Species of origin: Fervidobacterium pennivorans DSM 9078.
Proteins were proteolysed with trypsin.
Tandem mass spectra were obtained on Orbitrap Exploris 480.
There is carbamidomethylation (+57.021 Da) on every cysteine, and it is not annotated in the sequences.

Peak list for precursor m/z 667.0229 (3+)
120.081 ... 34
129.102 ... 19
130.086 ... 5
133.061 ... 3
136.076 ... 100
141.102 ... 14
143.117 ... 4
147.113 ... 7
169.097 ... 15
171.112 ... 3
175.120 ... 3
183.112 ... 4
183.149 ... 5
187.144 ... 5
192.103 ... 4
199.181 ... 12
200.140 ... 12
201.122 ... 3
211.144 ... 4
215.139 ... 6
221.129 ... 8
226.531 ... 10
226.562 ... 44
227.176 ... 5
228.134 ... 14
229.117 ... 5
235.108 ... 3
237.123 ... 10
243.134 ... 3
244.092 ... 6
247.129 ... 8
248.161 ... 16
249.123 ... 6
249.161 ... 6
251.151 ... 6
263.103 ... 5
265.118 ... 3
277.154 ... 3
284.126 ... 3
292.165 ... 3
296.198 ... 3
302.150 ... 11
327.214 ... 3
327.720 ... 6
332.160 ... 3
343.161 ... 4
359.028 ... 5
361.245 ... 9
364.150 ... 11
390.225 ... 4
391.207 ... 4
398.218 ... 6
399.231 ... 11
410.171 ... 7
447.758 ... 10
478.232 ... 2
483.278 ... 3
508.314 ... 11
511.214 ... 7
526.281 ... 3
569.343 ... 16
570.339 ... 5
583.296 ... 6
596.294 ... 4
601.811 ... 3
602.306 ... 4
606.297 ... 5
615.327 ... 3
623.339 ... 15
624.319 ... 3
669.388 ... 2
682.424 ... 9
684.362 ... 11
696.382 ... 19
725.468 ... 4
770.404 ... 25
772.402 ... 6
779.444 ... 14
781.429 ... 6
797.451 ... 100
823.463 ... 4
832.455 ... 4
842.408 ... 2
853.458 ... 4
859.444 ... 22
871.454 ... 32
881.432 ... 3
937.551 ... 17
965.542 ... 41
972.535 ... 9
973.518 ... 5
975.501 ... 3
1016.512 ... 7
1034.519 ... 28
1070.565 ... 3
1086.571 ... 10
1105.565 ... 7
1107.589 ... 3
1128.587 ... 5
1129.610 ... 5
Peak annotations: y1+ at 147.113, y2+ at 248.161, y3+ at 361.245, y4+ at 508.314, y5+ at 623.339, y6+ at 770.404, y7+ at 871.454, y8+ at 1034.519, y9+ at 1105.565, y10++ at 601.811, b2+ at 171.112, b3+ at 327.214, b5+ at 569.343, b6+ at 682.424, b7+ at 797.451, b7++ at 399.231, b8++ at 447.758, b9+ at 965.542, b9++ at 483.278, b10+ at 1128.587, b11++ at 615.327, y1-H2O+ at 129.102, y1-NH3+ at 130.086, y7-H2O+ at 853.458, y8-H2O+ at 1016.512, b7-H2O+ at 779.444, b7-H2O++ at 390.225, a2+ at 143.117, a9+ at 937.551, int. PA-CO at 141.102, int. PA at 169.097, int. IT-CO at 187.144, int. LD-CO at 201.122, int. IT at 215.139, int. TF-CO at 221.129, int. LD at 229.117, int. AY at 235.108, int. YT-CO at 237.123, int. LE at 243.134, int. TF at 249.123, int. FD at 263.103, int. YT at 265.118, int. DPA at 284.126, int. PAY at 332.160, int. TFD at 364.150, int. FDF at 410.171, F immonium at 120.081, Y immonium at 136.076
Interpretation: LGRLELDPAYTFDFITK 99%
Mods: none
Formula: C94H143N21O27
Precursor mass error: +0.3 ppm
Bond coverage: 14 of 16
Organism: Fervidobacterium pennivorans
Stretches of unproven order: L1-G2, L4-E5